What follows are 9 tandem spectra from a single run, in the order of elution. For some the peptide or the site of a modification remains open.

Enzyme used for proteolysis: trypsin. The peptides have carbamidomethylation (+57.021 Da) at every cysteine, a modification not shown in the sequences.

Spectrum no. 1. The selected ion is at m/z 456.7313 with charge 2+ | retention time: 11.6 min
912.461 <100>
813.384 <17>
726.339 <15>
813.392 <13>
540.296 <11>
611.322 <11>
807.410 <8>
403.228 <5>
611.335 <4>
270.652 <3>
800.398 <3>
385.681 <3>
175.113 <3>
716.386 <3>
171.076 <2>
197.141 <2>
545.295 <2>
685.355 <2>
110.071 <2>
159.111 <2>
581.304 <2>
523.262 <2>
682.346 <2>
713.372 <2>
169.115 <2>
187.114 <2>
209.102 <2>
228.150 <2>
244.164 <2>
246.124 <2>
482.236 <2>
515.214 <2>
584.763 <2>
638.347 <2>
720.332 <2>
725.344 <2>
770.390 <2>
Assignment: VSDAHLDR - high, 95%
Formula: C37H61N13O14
Intensity explained: 72%
Backbone bonds with an ion: 6 of 7
Assigned peaks: imm(H) (110.07); a2 (159.11); y1 (175.11); b2 (187.11); y4++ (270.65); y3 (403.23); y4-NH3 (523.26); y4 (540.30); y5 (611.32); b7-H2O (720.33); y6 (726.34); y7 (813.38); p (912.46)

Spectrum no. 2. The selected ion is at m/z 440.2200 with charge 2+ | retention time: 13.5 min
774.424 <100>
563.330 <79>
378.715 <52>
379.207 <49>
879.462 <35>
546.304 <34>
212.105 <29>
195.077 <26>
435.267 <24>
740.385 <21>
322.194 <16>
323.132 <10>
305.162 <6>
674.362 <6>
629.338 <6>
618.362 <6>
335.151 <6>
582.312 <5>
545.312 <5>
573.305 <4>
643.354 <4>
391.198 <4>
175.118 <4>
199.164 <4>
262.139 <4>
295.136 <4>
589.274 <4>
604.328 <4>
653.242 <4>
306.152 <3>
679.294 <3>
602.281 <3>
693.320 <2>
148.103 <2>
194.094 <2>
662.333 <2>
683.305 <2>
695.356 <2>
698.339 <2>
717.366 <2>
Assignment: not identified

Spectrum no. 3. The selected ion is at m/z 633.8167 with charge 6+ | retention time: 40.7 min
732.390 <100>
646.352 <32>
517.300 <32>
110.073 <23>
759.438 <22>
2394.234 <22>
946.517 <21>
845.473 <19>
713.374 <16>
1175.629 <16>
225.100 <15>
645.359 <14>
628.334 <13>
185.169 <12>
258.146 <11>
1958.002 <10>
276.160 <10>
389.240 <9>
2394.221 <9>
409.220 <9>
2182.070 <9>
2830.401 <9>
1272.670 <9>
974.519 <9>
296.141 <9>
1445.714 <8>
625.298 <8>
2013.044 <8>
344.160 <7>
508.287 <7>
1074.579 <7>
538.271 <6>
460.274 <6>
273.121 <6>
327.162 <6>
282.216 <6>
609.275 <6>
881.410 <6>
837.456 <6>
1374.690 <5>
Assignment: no peptide assigned

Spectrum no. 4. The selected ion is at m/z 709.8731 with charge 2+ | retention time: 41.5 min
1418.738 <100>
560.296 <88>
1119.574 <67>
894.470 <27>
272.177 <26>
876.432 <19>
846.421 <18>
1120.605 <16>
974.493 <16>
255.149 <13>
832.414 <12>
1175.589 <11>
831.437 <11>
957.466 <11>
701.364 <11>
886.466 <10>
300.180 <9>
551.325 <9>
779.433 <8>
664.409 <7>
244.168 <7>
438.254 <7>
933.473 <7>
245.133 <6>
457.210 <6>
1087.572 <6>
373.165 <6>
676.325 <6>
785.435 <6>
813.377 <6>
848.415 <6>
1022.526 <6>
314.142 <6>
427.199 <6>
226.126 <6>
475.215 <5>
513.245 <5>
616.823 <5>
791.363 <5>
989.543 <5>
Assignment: unassigned

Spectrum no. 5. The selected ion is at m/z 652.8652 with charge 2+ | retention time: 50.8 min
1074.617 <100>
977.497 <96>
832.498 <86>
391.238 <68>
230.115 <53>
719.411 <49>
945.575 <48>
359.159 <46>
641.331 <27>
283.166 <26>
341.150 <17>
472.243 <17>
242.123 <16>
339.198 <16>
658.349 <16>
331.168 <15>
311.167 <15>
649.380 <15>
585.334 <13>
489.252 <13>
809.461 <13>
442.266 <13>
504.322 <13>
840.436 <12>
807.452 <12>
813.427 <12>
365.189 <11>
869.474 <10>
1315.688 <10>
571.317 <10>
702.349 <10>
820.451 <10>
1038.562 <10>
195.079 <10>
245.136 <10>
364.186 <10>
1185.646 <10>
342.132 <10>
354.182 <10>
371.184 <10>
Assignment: no reliable match

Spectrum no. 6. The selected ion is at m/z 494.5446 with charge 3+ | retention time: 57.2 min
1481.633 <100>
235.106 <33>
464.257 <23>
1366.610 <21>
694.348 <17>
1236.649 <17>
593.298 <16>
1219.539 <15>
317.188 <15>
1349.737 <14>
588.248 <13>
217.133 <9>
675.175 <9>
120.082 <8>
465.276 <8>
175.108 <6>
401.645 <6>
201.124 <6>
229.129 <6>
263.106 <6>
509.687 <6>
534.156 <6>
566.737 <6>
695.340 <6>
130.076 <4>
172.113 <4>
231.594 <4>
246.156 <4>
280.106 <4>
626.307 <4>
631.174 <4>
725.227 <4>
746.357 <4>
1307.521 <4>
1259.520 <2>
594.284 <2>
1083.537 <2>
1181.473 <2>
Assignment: FDSDAETPSMEPR - moderate, 70%; alternatively DTEAQDTAM(+15.99)EQAR - very low, 10%
Assigned peaks (first sequence): imm(F) (120.08); a2 (235.11); b2 (263.11); y10++ (566.74); y11 (1219.54); b12 (1307.52); p (1481.63)

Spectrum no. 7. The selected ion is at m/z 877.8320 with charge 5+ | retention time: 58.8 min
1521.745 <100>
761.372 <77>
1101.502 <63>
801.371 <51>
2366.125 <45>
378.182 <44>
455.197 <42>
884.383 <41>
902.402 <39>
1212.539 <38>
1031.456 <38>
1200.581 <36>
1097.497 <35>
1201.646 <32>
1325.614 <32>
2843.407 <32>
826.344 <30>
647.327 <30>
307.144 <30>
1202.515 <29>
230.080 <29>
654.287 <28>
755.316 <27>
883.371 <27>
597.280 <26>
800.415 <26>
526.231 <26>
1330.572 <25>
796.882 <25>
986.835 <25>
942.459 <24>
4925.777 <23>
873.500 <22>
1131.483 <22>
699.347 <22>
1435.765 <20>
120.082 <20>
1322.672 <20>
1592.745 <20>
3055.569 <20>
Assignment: unknown

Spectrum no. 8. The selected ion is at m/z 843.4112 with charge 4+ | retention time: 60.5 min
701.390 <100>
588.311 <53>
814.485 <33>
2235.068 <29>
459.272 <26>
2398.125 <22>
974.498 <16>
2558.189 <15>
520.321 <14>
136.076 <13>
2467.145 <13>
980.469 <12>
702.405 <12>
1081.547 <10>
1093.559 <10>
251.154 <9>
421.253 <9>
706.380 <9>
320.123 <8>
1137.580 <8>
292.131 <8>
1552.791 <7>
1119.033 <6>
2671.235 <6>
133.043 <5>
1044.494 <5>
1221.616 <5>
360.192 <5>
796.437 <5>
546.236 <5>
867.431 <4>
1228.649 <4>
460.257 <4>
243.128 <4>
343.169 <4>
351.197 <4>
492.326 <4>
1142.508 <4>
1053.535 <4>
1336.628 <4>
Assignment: none found

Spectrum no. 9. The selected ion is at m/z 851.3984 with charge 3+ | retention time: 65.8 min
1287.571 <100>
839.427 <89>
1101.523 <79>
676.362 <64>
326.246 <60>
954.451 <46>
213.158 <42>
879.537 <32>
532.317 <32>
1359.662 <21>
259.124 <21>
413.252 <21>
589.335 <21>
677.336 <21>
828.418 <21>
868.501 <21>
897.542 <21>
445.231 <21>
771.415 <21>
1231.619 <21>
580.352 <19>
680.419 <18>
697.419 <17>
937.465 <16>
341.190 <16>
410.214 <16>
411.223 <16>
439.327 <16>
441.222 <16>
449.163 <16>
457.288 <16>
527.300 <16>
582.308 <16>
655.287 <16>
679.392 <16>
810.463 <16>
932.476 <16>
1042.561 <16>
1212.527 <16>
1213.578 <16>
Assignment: none found